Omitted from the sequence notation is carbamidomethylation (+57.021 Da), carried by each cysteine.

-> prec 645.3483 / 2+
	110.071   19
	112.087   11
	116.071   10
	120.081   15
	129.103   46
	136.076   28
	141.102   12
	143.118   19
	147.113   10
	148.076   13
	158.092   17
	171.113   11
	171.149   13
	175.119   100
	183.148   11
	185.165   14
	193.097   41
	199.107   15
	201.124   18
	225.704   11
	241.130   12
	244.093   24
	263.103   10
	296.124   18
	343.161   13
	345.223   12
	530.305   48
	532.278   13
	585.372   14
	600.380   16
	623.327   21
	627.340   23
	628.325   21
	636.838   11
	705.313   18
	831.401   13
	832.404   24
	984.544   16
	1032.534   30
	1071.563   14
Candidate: TRGGMAMPITVR
Confidence in the match: probable, 90%
Intensity explained: 26%; Backbone bonds with an ion: 3 of 11; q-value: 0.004
Fragment matches: 112.087 [R-NH3 immonium], 158.092 [y1-NH3], 175.119 [y1], 241.130 [b2-NH3], 585.372 [y5], 636.838 [precursor-NH3++], 705.313 [b7], 1032.534 [y10]

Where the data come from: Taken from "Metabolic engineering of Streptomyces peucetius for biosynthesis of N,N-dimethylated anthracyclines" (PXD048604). The sample analysed here came from Streptomyces peucetius subsp. caesius. Enzyme: trypsin. Mass spectrometer Q Exactive HF, fragmentation HCD.